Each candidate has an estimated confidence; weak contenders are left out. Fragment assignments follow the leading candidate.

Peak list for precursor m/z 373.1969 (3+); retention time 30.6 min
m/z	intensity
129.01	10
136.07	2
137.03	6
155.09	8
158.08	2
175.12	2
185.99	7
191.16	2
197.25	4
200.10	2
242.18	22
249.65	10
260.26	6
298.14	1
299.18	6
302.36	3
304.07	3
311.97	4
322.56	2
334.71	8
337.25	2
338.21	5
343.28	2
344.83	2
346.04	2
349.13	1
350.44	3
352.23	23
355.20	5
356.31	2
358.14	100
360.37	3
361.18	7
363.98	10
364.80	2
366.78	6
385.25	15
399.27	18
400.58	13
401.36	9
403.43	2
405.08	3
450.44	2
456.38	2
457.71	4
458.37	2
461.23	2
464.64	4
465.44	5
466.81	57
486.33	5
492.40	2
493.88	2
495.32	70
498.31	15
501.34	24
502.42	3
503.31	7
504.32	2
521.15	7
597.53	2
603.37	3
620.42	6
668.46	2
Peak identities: 399.27 (y3 +SHR), 498.31 (y4 +V), 249.65 (y4^2), 299.18 (y5^2 +V), 668.46 (y6 +A), 334.71 (y6^2), 385.25 (y7^2 +T), 466.81 (y8^2 +Y), 495.32 (y9^2 +G), 129.01 (b1 +(+57.02)-A), 185.99 (b2 +G), 521.15 (b5 +YTA), 620.42 (b6 +V)
Proposed peptide: (+57.02)-AGYTAVVSHR
Confidence: 80%
Measured neutral mass: 1116.569 Da

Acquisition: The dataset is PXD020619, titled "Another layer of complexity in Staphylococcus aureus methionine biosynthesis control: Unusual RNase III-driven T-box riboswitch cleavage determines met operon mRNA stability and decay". Sampled organism(s): Staphylococcus aureus subsp. aureus str. Newman. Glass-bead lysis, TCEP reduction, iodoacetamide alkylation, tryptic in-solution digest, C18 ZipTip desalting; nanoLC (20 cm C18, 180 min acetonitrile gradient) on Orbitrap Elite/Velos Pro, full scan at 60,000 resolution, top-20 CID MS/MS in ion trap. For digestion, trypsin was used. Precursor fragmentation: CID. MS2 resolution: low (0.5 m/z tolerance).